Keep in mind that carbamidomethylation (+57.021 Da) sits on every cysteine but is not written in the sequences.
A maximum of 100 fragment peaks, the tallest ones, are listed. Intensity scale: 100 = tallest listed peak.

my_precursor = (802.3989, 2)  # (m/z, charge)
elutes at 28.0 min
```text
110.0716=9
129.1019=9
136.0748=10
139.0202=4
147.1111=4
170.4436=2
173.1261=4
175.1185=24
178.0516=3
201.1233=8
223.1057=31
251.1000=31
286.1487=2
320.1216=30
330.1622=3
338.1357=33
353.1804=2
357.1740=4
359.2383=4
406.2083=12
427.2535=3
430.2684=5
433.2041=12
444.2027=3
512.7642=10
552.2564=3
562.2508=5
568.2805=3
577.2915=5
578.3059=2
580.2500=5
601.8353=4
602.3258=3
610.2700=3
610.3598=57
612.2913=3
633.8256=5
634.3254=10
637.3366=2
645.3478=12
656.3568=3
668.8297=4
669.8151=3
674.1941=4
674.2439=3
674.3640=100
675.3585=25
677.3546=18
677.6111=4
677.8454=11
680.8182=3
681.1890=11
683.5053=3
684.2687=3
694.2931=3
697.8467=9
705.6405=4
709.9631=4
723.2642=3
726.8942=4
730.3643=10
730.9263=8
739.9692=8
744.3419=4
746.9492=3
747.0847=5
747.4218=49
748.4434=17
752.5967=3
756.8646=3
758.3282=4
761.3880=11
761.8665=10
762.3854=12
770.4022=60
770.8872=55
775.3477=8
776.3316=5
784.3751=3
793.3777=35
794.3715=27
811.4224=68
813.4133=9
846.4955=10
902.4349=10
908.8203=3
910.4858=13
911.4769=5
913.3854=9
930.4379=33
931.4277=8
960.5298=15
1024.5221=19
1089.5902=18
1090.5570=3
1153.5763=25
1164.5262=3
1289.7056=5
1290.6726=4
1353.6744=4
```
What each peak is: y6 at 674.3640, y7 at 811.4224, y6-CH4SO at 610.3598, y7-CH4SO at 747.4218, b7 at 793.3777, b8 at 930.4379, b3 at 338.1357, b2 at 251.1000, a2 at 223.1057, b3-H2O at 320.1216, y10 at 1153.5763, y1 at 175.1185, y9 at 1024.5221, y12++ at 677.3546, y9-CH4SO at 960.5298, y8 at 910.4858, y7++ at 406.2083, y12-CH4SO++ at 645.3478, b4-H2O at 433.2041, y8-CH4SO at 846.4955, y9++ at 512.7642, a8 at 902.4349, imm Y at 136.0748, imm H at 110.0716, int. SL at 201.1233, b7-H2O at 775.3477, b7-NH3 at 776.3316, b5 at 580.2500, b5-H2O at 562.2508, y10++ at 577.2915, y11++ at 633.8256, y12 at 1353.6744, y3 at 359.2383, int. SL-CO at 173.1261, y11-CH4SO++ at 601.8353, int. LEN at 357.1740, y12-NH3++ at 668.8297, y10-H2O++ at 568.2805, b6 at 694.2931, int. SLE at 330.1622
Peptide matches:
1. SYSLENVHPM(ox)AALR: 99%
Molecular formula: C69H110N20O22S; Precursor mass error: +0.5 ppm; Protein match: Citrate synthase 2 (citZ, P39120); Residues: 82-95; Neutral mass: 1602.783 Da; Stretches of unproven order: S1-Y2, P9-A11, A12-L13

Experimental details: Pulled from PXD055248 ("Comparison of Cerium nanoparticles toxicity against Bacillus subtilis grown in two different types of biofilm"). Derived from Bacillus subtilis. Experimental condition: strain: NCIB3610. Protease: trypsin. The instrument was Q Exactive.